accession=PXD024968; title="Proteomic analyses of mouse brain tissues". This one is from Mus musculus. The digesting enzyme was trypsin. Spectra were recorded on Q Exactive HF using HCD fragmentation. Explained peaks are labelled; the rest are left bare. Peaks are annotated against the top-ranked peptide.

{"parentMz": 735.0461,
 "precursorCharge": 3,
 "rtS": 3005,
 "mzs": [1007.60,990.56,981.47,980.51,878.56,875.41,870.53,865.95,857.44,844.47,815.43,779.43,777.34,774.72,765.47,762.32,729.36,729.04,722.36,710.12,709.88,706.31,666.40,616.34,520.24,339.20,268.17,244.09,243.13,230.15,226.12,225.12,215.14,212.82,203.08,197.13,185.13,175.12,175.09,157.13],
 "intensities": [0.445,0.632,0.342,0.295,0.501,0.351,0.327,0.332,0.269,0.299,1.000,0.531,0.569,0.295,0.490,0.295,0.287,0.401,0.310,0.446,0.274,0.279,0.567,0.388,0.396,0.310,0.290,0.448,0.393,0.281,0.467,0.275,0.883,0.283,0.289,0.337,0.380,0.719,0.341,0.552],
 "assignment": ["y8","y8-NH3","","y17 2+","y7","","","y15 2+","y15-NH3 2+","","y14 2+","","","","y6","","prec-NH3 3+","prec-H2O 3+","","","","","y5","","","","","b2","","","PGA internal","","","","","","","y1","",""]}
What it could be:
#1 NETKTPGAMEHELVLHQLR | probable
Mods: none
Chemical formula: C94H155N29O30S
Calculated mass: 2202.1215 Da
Mass error: -2.3 ppm
Cleavages seen: 8 of 18
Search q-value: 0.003
Peptide ends: one end was not made by the enzyme
Order not fixed by the main ion series: N1-E2, T3-K4, P6-H11, L15-L18